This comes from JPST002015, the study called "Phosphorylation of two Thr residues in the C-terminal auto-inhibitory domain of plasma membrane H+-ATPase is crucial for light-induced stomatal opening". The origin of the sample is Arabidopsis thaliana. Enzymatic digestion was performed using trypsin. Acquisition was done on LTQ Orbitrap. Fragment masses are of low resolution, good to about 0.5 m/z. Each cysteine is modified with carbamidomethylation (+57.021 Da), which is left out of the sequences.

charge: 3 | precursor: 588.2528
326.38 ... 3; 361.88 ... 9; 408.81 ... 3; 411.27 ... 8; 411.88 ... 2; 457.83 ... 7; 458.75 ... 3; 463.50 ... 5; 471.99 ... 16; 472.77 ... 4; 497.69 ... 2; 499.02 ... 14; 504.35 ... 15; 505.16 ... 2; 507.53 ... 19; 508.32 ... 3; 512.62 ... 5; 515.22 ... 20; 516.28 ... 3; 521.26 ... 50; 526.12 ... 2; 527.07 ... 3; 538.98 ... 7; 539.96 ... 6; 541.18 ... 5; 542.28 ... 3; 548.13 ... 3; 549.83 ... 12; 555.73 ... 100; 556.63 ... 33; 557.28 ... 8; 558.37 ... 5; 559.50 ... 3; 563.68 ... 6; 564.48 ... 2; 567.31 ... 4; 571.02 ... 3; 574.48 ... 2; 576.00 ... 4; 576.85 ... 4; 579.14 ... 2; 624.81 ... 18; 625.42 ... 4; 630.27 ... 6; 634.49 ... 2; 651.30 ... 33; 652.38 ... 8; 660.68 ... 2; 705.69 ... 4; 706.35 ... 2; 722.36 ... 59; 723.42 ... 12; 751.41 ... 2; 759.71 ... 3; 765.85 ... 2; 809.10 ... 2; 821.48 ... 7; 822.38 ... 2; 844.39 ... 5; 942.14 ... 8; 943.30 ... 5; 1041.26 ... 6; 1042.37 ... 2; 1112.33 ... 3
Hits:
1) SQNNAS[Phospho]PYVAFNQDK 99%
Precursor error: +0.4 ppm | Share of listed intensity explained: 63% | Backbone bonds with an ion: 5 of 14 | Order not fixed by the main ion series: S1-A5, S6-Y8, N12-K15
Peak assignments:
- y6^2, 361.88
- y7^2, 411.27
- b8^2, 471.99
- y4, 504.35
- y4 isotope, 505.16
- b5, 515.22
- b5 isotope, 516.28
- b9^2, 521.26
- prec-H3PO4^3, 555.73
- y10^2, 624.81
- y5, 651.30
- y5 isotope, 652.38
- y6, 722.36
- y6 isotope, 723.42
- y7, 821.48
- y7 isotope, 822.38
- b8-H3PO4, 844.39
- b8, 942.14
- b9, 1041.26
- b9 isotope, 1042.37
- b10, 1112.33